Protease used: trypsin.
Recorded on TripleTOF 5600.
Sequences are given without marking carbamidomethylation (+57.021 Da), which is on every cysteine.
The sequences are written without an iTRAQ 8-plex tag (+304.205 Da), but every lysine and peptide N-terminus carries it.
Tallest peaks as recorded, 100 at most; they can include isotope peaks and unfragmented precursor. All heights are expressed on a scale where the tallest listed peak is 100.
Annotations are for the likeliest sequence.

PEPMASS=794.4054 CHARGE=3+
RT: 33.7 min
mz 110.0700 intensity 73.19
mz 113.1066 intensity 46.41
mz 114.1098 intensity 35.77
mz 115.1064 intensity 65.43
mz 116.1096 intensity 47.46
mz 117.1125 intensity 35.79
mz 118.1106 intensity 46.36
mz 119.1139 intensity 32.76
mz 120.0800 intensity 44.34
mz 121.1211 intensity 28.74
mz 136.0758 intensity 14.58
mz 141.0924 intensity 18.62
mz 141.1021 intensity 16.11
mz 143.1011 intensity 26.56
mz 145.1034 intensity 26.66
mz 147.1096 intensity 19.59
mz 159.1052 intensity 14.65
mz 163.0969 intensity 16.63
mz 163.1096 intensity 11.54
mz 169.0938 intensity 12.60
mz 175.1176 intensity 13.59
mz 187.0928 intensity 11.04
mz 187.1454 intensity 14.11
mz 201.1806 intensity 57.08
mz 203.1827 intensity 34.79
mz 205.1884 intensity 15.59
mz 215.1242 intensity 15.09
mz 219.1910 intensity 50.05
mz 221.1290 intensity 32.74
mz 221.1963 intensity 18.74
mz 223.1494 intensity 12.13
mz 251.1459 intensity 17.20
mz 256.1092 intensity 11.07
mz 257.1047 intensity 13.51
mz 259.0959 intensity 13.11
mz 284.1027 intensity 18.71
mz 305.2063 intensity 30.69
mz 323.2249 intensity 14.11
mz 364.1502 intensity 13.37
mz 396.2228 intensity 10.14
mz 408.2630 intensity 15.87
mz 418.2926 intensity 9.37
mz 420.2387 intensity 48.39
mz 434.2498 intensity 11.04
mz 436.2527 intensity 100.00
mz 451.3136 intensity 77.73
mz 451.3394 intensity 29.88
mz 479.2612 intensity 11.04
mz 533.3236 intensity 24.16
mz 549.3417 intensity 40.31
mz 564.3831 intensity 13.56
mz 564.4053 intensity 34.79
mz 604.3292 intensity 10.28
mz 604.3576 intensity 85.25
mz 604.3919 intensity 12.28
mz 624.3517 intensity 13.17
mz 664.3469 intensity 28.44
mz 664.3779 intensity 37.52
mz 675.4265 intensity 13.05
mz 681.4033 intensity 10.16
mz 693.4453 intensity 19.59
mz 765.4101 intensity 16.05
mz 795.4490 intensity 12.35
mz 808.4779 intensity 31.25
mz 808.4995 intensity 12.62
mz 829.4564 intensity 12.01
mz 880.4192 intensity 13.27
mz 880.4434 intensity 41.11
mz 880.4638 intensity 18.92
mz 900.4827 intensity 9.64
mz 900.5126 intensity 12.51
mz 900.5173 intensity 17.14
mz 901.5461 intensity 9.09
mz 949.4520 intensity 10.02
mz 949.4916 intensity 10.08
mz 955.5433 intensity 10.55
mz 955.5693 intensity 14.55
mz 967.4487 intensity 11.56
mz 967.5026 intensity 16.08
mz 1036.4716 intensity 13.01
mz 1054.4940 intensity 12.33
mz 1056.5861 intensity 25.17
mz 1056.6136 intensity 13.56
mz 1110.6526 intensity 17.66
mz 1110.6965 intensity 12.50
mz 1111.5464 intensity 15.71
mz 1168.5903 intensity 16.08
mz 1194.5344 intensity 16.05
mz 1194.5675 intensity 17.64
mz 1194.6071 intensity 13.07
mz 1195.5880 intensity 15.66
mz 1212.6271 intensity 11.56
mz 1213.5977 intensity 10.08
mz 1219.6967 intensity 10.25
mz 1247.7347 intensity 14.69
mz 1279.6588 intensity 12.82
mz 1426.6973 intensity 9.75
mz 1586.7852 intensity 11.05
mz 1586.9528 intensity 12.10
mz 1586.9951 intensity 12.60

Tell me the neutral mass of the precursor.
Mass (neutral) 2380.194 Da, computed as (m/z − 1.00728) × 3.

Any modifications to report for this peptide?
No modification to report.

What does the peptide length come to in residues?
16 residues in total.

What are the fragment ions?
451.3136 -> y1 +K | 564.4053 -> y2 +L | 693.4453 -> y3 +E | 808.4779 -> y4 +D | 955.5433 -> y5 +F | 1056.5861 -> y6 +T | 664.3779 -> y9(2+) +GTI | 436.2527 -> b1 +M | 549.3417 -> b2 +I | 765.4101 -> b4 +DT | 880.4434 -> b5 +D | 1054.4940 -> b7 +SS | 1111.5464 -> b8 +G | 1426.6973 -> b11 +TIT | 675.4265 -> y3-H2O | 396.2228 -> y4-NH3(2+) | 949.4520 -> b6-H2O | 1036.4716 -> b7-H2O | 1194.5675 -> b9-H2O | 408.2630 -> a1 | 364.1502 -> internal TFD | 113.1066 -> reporter ion | 114.1098 -> reporter ion | 115.1064 -> reporter ion | 116.1096 -> reporter ion | 117.1125 -> reporter ion | 118.1106 -> reporter ion | 119.1139 -> reporter ion | 121.1211 -> reporter ion

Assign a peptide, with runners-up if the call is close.
MIDTDSSGTITFDELK
Posterior probability: 0.99

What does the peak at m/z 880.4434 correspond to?
m/z 880.4434 is b5: the first 5 residues (MIDTD), charge 1+.

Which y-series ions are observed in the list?
y1, y2, y3, y4, y5, y6 and y9.